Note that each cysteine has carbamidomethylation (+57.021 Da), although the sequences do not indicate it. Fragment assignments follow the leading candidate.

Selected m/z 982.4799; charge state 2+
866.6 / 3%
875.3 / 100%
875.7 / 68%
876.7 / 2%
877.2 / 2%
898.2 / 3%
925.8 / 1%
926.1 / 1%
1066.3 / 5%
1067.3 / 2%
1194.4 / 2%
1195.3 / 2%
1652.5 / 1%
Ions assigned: y8 (1066.3), y14²⁺ (875.3), b8 (898.2), y8 isotope (1067.3)
Sequence: ITPPTMEQPQYNIFER
Estimated probability: 90%
Modified residues: none
Calculated mass: 1962.9509 Da
Matched intensity: 57%
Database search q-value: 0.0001
Observed mass: 1962.945 Da

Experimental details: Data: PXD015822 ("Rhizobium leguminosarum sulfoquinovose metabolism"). This one is from Rhizobium cf. leguminosarum. The sample: material: whole cell lysate; treatment: sulfoquinovose. The enzyme used for digestion was trypsin. Data were collected with CID fragmentation on LTQ Orbitrap Elite. Fragments were measured at unit resolution, so match them within 0.5 m/z.